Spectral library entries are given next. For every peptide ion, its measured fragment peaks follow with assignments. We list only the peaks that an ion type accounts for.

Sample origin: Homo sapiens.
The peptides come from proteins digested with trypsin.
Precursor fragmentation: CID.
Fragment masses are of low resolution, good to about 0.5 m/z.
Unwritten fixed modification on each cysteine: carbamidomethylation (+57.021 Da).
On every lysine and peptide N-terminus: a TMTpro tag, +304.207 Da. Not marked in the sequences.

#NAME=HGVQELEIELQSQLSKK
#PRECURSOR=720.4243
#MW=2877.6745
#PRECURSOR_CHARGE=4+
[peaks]
  442.3 ... 424 <b1>
  451.3 ... 917 <y1>
  452.3 ... 130 <y1 iso1>
  484.8 ... 86 <b6++>
  485.8 ... 793 <y3++>
  542.4 ... 474 <y4++>
  549.3 ... 268 <b7++>
  598.4 ... 65 <b3>
  605.8 ... 173 <b8++>
  649.9 ... 493 <y6++>
  670.3 ... 443 <b9++>
  713.9 ... 63 <y7++>
  770.5 ... 133 <y8++>
  790.9 ... 397 <b11++>
  834.4 ... 222 <b12++>
  891.5 ... 103 <y10++>
  898.4 ... 353 <b13++>
  955.0 ... 999 <b14++>
  998.5 ... 313 <b15++>
$$$$
Assignment confidence: 0.99